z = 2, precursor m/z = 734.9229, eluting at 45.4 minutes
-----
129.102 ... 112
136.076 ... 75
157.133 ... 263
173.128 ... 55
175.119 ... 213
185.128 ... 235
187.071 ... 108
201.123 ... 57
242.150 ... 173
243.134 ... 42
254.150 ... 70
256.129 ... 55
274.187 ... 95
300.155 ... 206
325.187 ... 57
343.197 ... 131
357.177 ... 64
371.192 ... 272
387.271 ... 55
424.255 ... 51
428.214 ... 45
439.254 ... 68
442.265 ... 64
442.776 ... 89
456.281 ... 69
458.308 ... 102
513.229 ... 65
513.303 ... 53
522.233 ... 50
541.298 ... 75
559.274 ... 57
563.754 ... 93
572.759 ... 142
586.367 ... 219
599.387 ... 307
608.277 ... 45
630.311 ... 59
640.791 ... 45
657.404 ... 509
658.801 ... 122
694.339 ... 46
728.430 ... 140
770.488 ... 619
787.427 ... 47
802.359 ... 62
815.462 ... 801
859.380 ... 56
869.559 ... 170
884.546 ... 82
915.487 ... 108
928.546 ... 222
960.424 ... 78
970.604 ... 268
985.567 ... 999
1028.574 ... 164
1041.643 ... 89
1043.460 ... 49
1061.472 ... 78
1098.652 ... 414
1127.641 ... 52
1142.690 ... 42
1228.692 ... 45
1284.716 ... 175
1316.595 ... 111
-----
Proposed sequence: ALGELGISEPTLLR (confidence 99%)
Theoretical neutral mass: 1467.8297 Da; Mass error: +1.1 ppm; Intensity explained: 52%; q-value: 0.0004; From protein: 6,7-dimethyl-8-ribityllumazine synthase (ribH, A0AA37FF75); Taxon: Streptomyces albidoflavus
Explained peaks: 175.119: y1; 599.387: y5; 728.430: y6; 815.462: y7; 928.546: y8; 985.567: y9; 1098.652: y10; 1284.716: y12; 185.128: b2; 242.150: b3; 371.192: b4; 541.298: b6; 157.133: a2; 343.197: a4; 513.303: a6; 173.128: internal IS-CO; 187.071: internal GE; 201.123: internal IS; 243.134: internal EL; 300.155: internal LGE; 357.177: internal GELG
Likely also present: KTDDVAGDGTTTATVLAQALVR [z=3] - 274.187: y2; 387.271: y3; 458.308: y4; 559.274: b5; 586.367: y5; 630.311: b6; 657.404: y6; 770.488: y7; 802.359: b8; 859.380: b9; 869.559: y8; 960.424: b10; 970.604: y9; 1041.643: y10; 1061.472: b11; 1142.690: y11

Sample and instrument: The peptides come from proteins digested with trypsin. MS2 spectra: HCD, acquired on Orbitrap Exploris 480.